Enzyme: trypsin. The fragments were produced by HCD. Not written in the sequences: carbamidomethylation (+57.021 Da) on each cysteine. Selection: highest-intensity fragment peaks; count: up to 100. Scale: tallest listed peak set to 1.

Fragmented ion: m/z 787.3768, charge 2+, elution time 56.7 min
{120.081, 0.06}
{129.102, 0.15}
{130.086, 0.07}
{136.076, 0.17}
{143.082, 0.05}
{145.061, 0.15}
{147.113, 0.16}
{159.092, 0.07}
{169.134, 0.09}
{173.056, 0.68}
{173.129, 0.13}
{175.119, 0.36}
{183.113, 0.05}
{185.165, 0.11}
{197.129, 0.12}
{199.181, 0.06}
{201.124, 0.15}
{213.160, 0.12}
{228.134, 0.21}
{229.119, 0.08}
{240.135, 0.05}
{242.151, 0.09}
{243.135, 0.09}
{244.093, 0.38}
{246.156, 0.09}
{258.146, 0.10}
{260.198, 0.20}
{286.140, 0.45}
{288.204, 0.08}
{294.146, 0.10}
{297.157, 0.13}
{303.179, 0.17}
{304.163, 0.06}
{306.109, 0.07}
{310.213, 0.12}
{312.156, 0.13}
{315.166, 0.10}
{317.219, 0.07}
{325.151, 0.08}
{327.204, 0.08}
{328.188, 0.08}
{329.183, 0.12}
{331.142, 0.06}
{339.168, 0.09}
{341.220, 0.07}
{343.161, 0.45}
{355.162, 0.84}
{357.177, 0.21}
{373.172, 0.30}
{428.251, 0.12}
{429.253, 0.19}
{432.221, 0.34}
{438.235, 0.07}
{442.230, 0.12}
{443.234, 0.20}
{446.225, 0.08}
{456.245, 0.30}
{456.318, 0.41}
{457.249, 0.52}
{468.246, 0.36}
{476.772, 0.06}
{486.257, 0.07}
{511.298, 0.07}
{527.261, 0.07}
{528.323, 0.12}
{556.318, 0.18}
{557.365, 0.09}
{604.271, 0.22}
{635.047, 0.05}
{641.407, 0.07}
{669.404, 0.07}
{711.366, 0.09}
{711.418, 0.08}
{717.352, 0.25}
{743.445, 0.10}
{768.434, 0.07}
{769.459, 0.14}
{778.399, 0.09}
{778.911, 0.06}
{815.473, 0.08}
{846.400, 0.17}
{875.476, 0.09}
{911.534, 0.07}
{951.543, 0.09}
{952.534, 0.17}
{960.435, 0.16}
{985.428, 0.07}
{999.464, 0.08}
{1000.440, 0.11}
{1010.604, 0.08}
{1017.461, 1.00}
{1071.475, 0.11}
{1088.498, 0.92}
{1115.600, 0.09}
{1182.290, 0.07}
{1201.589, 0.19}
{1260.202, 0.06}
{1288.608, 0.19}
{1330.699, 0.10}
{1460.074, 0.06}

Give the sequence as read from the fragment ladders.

Converting the precursor at m/z 787.3768 (2+) to neutral mass gives 1572.739 Da.

y-ion series, C-terminus onward, starting at 19.018 (water plus a proton):
y1 175.119: +156.101 = R
y2 246.156: +71.037 = A
y3 303.179: +57.023 = G
y4 432.221: +129.042 = E
y6 604.271: +172.050 = a gap consistent with D + G
y7 717.352: +113.081 = L/I
y8 846.400: +129.048 = E
y9 960.435: +114.035 = N
y10 1017.461: +57.026 = G
y11 1088.498: +71.037 = A
y12 1201.589: +113.091 = L/I
y13 1288.608: +87.019 = S
From the final y ion to the full peptide (MH+): 285.14 = a gap consistent with E + R, or V + W

b ladder as read from the N-terminus, with a proton (1.007) as the base:
b? 173.056: +172.049 = a gap consistent with D + G
b? 286.140: +113.084 = L/I
b? 373.172: +87.032 = S
b? 486.257: +113.085 = L/I

These steps get as far as (172.049 Da)LSLAGNEL(172.050 Da)EGAR, leaving the gaps open. Mass does not tell L from I, so L stands for either.

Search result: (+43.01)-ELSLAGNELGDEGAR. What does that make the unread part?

172.049: (+43.01)-E, 172.048 by calculation
172.050: GD, 172.048 by calculation
Its calculated mass is 1572.738 Da, and the precursor gives 1572.739.

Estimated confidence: high
Marked peaks: 175.12 [y1]; 246.16 [y2]; 303.18 [y3]; 432.22 [y4]; 604.27 [y6]; 717.35 [y7]; 846.40 [y8]; 960.44 [y9]; 1017.46 [y10]; 1088.50 [y11]; 1201.59 [y12]; 1288.61 [y13]; 173.06 [b1]; 286.14 [b2]; 373.17 [b3]; 486.26 [b4]; 1000.44 [y10-17]; 1071.48 [y11-17]; 355.16 [b3-18]; 468.25 [b4-18]; 145.06 [a1]; 258.15 [a2]; 173.13 [internal LS-28]; 183.11 [internal LS-18]; 201.12 [internal LS]; 242.15 [internal LAG]; 243.14 [internal EL]; 244.09 [internal NE]; 329.18 [internal SLAG]; 339.17 [internal NEL-18]; 357.18 [internal NEL]